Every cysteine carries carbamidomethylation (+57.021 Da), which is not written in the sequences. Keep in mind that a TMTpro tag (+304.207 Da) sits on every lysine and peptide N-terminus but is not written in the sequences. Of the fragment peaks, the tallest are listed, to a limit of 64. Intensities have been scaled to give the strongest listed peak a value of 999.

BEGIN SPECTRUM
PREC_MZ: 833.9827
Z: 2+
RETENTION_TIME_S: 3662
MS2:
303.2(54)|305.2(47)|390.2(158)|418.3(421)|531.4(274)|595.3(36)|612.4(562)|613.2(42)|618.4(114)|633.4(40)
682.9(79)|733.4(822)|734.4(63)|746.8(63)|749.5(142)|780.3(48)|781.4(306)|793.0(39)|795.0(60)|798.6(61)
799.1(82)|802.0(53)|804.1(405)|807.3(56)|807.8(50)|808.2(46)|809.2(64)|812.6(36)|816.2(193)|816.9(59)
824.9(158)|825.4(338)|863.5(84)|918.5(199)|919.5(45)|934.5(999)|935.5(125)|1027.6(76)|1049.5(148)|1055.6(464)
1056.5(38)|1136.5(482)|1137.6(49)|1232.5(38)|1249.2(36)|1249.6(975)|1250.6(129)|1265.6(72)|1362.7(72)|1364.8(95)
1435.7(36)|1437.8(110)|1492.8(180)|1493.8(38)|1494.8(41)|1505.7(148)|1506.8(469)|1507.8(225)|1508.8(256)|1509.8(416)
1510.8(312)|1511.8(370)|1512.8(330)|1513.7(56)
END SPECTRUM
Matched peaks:
303.2	y2+
390.2	a1+
418.3	b1+
531.4	b2+
595.3	y5-NH3+
612.4	y5+
613.2	y5+ 13C
618.4	b3+
633.4	b9++
682.9	b10++
733.4	b4+
734.4	b4+ 13C
749.5	y6+
824.9	precursor-H2O++
863.5	y7+
918.5	b6+
919.5	b6+ 13C
934.5	y8+
935.5	y8+ 13C
1027.6	a7+
1049.5	y9+
1055.6	b7+
1056.5	b7+ 13C
1136.5	y10+
1137.6	y10+ 13C
1232.5	y11-NH3+
1249.6	y11+
1250.6	y11+ 13C
1265.6	b9+
1364.8	b10+
1492.8	b11+
1493.8	b11+ 13C
Proposed peptide: ILSDANHPLVQR (confidence 0.99)
Mods: only the fixed ones
Theoretical neutral mass: 1665.9487 Da
Error: +1.3 ppm
Matched intensity: 60%
Protein: Succinate--CoA ligase [ADP-forming] subunit beta (sucC, A0A291QEH8)

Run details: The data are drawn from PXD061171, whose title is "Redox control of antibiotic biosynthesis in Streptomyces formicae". Taxon: Streptomyces formicae. Conditions of this sample: material: whole-cell biomass; medium: SFM agar; time: 5 days growth. The proteins were cleaved with trypsin. Fragmentation was carried out by CID, with Orbitrap Eclipse as the instrument. Expect fragment mass errors of up to 0.5 m/z.